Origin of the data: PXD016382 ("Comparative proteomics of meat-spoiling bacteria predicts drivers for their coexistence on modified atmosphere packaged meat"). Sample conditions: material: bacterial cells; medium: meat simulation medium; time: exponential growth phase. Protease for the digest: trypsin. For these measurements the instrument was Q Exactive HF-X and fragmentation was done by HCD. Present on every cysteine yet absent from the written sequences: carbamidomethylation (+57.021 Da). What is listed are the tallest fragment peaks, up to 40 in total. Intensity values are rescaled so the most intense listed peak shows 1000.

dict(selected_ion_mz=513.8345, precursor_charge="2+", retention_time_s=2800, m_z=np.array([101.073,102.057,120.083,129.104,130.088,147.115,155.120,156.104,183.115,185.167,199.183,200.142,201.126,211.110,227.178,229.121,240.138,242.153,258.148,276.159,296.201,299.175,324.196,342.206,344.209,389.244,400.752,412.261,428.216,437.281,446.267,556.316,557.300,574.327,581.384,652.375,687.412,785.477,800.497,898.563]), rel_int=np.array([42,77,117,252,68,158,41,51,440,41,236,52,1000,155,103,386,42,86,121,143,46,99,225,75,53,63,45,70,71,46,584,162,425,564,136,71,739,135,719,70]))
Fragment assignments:
imm. F	120.083
y5	581.384
y7	785.477
y8	898.563
Suggested sequence: KLGFPVPIR
Match confidence: fairly high
Other contenders: none in contention
Chemical formula: C50H83N13O10 | Explained intensity: 6% | Cleavages seen: 3 of 8 | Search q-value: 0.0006